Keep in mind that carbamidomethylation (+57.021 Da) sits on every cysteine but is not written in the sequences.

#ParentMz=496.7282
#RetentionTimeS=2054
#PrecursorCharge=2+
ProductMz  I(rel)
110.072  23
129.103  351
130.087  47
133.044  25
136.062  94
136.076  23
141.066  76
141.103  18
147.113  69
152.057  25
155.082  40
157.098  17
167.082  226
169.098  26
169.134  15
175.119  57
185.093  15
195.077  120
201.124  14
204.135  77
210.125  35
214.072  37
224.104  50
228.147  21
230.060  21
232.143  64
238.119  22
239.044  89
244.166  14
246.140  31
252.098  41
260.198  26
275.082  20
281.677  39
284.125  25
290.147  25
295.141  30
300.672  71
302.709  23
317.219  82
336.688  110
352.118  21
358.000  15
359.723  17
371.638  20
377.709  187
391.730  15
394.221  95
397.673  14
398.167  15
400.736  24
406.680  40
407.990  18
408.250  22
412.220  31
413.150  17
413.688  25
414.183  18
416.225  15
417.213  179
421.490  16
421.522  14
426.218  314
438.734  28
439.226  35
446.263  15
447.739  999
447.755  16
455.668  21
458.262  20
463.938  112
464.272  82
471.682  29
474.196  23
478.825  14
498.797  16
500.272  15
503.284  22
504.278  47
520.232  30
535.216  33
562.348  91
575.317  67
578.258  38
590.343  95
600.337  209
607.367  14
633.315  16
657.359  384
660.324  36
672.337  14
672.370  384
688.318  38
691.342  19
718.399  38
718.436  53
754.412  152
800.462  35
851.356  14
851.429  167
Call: AS[Phospho]PGPGELGK, 99%
Molecular formula: C39H66N11O17P
Calculated mass: 991.4376 Da
Explained intensity: 44%
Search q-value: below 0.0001
Protein's organism: Homo sapiens
Residues the ladder does not order: A1-S2
Annotated peaks: 129.103 -> y1-H2O; 130.087 -> y1-NH3; 141.066 -> b2-H3PO4; 147.113 -> y1; 204.135 -> y2; 238.119 -> b3-H3PO4; 239.044 -> b2; 284.125 -> internal-PGE; 295.141 -> b4-H3PO4; 300.672 -> y6²⁺; 317.219 -> y3; 377.709 -> y8²⁺; 412.220 -> y9-H3PO4²⁺; 446.263 -> y4; 447.739 -> precursor-H3PO4²⁺; 503.284 -> y5; 578.258 -> b7-H3PO4; 600.337 -> y6; 657.359 -> y7; 691.342 -> b8-H3PO4; 754.412 -> y8

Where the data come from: Species of origin: Homo sapiens. The sample: material: brain tissue, perirhinal cortex; clinical group: Alzheimer's disease (Braak stage III-IV); extract: Fe(III)-IMAC phosphopeptide enrichment. Peptides were generated by digestion with trypsin. The instrument was Q Exactive HF, and the fragmentation method was HCD.